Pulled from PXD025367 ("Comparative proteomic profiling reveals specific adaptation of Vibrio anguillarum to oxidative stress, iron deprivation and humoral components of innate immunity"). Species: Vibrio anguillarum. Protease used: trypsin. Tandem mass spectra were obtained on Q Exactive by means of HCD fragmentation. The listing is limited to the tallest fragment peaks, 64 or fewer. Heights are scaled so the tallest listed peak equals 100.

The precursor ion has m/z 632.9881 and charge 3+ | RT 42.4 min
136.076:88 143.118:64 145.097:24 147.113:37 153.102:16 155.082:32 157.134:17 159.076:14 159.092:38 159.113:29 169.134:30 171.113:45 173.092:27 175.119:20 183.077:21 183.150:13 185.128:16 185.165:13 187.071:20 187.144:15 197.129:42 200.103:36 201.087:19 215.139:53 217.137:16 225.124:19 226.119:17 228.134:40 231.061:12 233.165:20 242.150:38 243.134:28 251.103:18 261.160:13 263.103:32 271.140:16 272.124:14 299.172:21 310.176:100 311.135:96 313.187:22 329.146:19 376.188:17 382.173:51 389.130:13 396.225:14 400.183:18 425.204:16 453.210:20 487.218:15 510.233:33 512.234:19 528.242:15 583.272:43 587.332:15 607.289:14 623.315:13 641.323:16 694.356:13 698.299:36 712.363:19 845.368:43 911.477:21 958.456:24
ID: EAQAAGIAVQLFDASDYK
Confidence in the match: highly likely
Molecular formula: C84H129N21O29
Precursor error: +8.4 ppm
Intensity explained: 70%
Backbone bonds with an ion: 14 of 17
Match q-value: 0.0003
Measured neutral mass: 1895.942 Da
Residues the ladder does not order: E1-A2, A5-G6, V9-Q10
Fragment annotation:
- y1 +K, 147.113
- y2 +Y, 310.176
- y3 +D, 425.204
- y4 +S, 512.234
- y5 +A, 583.272
- y6 +D, 698.299
- y7 +F, 845.368
- y8 +L, 958.456
- b2 +EA, 201.087
- b3 +Q, 329.146
- b4 +A, 400.183
- b6 +AG, 528.242
- b7 +I, 641.323
- b8 +A, 712.363
- b2-H2O, 183.077
- b3-H2O, 311.135
- b4-H2O, 382.173
- b5-H2O, 453.210
- b6-H2O, 510.233
- b7-H2O, 623.315
- b8-H2O, 694.356
- a2, 173.092
- internal-GI-CO, 143.118
- internal-IA-CO, 157.134
- internal-AS, 159.076
- internal-GI, 171.113
- internal-IA, 185.128
- internal-DA, 187.071
- internal-AQ, 200.103
- internal-VQ, 228.134
- internal-LF-CO, 233.165
- internal-QL, 242.150
- internal-LF, 261.160
- internal-FD, 263.103
- internal-AQA, 271.140
- internal-AVQ, 299.172
- internal-AAGI, 313.187
- internal-LFD, 376.188
- internal-DASD, 389.130
- imm(Y), 136.076